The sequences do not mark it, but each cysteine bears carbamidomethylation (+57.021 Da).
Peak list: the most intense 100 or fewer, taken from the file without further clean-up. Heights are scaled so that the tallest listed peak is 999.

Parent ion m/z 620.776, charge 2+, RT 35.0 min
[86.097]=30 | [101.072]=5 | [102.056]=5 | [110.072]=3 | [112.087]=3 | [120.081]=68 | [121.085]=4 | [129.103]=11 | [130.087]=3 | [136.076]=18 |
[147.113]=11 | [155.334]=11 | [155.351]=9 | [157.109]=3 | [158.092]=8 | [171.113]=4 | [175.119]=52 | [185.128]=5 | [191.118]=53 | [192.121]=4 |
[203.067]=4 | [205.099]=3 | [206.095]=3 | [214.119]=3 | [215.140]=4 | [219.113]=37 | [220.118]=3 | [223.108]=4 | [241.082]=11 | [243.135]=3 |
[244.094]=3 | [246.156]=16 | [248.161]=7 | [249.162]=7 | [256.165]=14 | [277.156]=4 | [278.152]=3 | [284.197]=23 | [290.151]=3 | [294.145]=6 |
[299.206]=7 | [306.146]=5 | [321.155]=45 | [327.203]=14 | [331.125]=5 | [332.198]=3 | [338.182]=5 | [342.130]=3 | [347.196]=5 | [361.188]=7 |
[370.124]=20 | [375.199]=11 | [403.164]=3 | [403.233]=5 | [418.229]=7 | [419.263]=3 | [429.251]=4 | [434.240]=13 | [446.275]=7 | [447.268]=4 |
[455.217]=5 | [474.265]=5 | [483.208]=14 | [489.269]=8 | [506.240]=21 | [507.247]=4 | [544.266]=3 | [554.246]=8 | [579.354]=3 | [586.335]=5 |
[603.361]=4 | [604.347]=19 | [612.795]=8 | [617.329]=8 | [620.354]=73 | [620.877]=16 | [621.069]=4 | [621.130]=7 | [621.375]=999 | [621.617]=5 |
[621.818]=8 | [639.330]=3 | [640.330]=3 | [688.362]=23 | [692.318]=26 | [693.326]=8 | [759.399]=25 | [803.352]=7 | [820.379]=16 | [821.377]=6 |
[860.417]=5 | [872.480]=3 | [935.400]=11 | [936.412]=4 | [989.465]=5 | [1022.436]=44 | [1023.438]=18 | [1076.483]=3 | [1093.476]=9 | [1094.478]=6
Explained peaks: immonium F (120.081), a2 (191.118), y1 (175.119), y8 (1022.436), b2 (219.113), y5 (692.318), y4 (506.240), y8+i (1023.438), y6 (820.379), y2 (246.156), y3 (375.199), y7 (935.400), y9 (1093.476), y5+i (693.326), y1-NH3 (158.092), y6-NH3 (803.352), y6+i (821.377), y9+i (1094.478), int SDQ (331.125), b3 (306.146), immonium E (102.056), immonium Q (101.072), y7+i (936.412), int SD (203.067), a2+i (192.121), y4+i (507.247), immonium F+i (121.085), y1-H2O (157.109), b2+i (220.118), a3 (278.152), int DQ (244.094), immonium R-NH3 (112.087), b4-H2O (403.164)
Sequence: FASDQWMEAR [99%]
Modifications: none | Formula: C54H77N15O17S | Monoisotopic mass: 1239.5343 Da | Intensity explained: 23% | Bonds covered: 9 of 9 | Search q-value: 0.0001 | Species: Psylliodes chrysocephalus | Order taken from the database: none

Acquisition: The sample comes from Psylliodes chrysocephalus. Sample details: material: whole body, adult females (pool of 4). Proteolytic enzyme: trypsin. The instrument in this experiment was Q Exactive; ions were fragmented by HCD.